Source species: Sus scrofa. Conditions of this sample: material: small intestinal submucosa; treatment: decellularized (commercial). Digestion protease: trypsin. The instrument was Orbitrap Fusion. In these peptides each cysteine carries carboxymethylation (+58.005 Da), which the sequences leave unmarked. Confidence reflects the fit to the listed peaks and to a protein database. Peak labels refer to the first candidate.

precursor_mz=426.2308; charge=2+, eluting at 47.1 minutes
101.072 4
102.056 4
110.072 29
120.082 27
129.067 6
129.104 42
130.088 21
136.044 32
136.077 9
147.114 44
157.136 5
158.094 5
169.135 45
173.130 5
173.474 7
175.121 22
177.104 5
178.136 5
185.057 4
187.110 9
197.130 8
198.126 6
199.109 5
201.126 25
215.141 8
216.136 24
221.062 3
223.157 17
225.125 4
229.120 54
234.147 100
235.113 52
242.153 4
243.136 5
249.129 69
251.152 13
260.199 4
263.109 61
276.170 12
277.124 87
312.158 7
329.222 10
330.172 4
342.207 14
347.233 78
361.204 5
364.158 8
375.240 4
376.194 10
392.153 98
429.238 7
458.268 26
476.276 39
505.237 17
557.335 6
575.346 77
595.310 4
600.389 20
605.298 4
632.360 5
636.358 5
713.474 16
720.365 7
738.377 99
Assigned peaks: 147.114 = y1+ +K; 234.147 = y2+ +S; 347.233 = y3+ +L; 476.276 = y4+ +E; 575.346 = y5+ +V; 738.377 = y6+ +M[+31.9898]; 277.124 = b2+ +LM[+31.9898]; 376.194 = b3+ +V; 505.237 = b4+ +E; 129.104 = y1-H2O+; 130.088 = y1-NH3+; 216.136 = y2-H2O+; 329.222 = y3-H2O+; 458.268 = y4-H2O+; 557.335 = y5-H2O+; 720.365 = y6-H2O+; 249.129 = a2+; 173.130 = int(LS-CO); 201.126 = int(LS); 215.141 = int(EL-CO); 225.125 = int(EL-H2O); 229.120 = int(VE); 235.113 = int(M[+31.9898]V-CO); 243.136 = int(EL); 263.109 = int(M[+31.9898]V); 312.158 = int(ELS-H2O); 330.172 = int(ELS); 342.207 = int(VEL); 392.153 = int(M[+31.9898]VE); 429.238 = int(VELS); 102.056 = imm. E
Rank 1: LM[+31.9898]VELSK (confidence 90%)
Modified residues: dioxidation on M2
Elemental formula: C36H66N8O13S
Calculated mass: 850.4470 Da
Mass error: +0.0 ppm
Matched intensity: 75%
Precursor neutral mass: 850.447 Da
Residues the ladder does not order: none